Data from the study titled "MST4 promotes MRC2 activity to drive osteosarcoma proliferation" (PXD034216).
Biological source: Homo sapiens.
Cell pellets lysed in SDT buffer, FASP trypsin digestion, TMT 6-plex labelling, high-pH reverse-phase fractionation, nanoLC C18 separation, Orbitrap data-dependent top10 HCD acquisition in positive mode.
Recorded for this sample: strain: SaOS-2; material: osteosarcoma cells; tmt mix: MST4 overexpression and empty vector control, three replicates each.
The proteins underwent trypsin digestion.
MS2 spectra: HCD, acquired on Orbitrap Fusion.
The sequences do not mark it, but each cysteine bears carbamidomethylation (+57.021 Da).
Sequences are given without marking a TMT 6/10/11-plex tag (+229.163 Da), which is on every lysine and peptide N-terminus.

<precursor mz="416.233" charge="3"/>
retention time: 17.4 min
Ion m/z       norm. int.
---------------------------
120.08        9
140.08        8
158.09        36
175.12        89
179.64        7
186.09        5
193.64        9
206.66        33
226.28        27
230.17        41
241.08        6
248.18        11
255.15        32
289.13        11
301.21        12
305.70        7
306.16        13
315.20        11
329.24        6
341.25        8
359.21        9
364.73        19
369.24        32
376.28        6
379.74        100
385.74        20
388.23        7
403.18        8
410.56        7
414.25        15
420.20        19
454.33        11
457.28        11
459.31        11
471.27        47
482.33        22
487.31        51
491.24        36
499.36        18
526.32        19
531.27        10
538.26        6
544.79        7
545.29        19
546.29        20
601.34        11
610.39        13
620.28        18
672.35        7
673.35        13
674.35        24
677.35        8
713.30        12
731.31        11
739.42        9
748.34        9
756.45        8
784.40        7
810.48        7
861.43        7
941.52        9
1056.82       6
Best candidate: RLQEANMR (prob. 99%)
Backbone bonds with an ion: 7 of 7; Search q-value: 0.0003; Neutral mass: 1245.677 Da; Order not shown by the fragments: none
Fragment annotation:
175.12,y1+
471.27,b6++
230.17,intact tag
158.09,y1-NH3+
491.24,y4+
482.33,b2-NH3+
420.20,y3+
620.28,y5+
499.36,b2+
414.25,b5++
610.39,b3-NH3+
306.16,y2+
731.31,y6-NH3+
289.13,y2-NH3+
748.34,y6+
193.64,b1++
756.45,b4+
403.18,y3-NH3+
861.43,y7+
410.56,parent-NH3+++
305.70,b3-NH3++